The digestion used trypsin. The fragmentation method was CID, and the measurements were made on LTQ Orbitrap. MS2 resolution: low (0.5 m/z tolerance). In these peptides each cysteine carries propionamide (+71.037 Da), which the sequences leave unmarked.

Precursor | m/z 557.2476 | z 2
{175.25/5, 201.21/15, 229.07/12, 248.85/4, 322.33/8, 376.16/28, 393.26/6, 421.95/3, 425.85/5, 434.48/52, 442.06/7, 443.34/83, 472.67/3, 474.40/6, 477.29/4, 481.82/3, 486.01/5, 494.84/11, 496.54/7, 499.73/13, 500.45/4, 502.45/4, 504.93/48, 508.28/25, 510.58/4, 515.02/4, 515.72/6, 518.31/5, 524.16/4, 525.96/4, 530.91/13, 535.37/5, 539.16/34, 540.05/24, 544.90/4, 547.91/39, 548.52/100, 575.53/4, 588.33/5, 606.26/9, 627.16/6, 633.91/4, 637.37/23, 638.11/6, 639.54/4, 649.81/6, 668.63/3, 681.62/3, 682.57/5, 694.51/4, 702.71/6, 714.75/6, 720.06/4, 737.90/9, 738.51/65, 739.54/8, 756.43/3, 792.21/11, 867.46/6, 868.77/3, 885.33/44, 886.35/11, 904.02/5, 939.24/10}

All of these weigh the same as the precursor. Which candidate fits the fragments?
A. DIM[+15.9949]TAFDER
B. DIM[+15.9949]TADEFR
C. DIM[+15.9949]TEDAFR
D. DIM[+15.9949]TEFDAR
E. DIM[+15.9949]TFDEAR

DIM[+15.9949]TEDAFR, choice C. b and y ion matches: 11 for A, 13 for B, 15 for C, 13 for D and 12 for E.

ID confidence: near certain
Peak labels:
prec-H2O++	548.52
y7++	443.34
y6	738.51
y7	885.33
b3	376.16
y4	508.28
y5	637.37
a2	201.21
y8++	499.73
b2	229.07
y7 M+1	886.35
b7	792.21
b8	939.24
b5	606.26
y2	322.33
y6 M+1	739.54
y3	393.26
y7-H2O	867.46
y1	175.25
b5-H2O	588.33
b4	477.29